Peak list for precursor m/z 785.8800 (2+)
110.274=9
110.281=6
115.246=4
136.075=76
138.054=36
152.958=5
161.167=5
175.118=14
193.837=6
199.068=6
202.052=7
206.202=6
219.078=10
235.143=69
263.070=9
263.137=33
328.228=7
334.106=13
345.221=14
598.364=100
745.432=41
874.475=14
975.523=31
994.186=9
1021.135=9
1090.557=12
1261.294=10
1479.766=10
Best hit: YVAM(+15.99)DTEFPGVVAR
Match confidence: very strong, 99%
Error: -2.7 ppm
Explained intensity: 76%
Bond coverage: 8 of 13
Source protein: CCR4-NOT transcription complex subunit 7 (CNOT7, Q9UIV1)
Residues: 36-49
Stretches of unproven order: Y1-V2, A3-M4, P9-V11, V12-A13
Matched peaks: 175.118 y1; 345.221 y3; 598.364 y6; 745.432 y7; 874.475 y8; 975.523 y9; 1090.557 y10; 263.137 b2; 235.143 a2; 219.078 internal AM(+15.99); 263.070 internal M(+15.99)D; 334.106 internal AM(+15.99)D; 136.075 immonium Y

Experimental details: organism=Homo sapiens. Method used for fragmentation: HCD.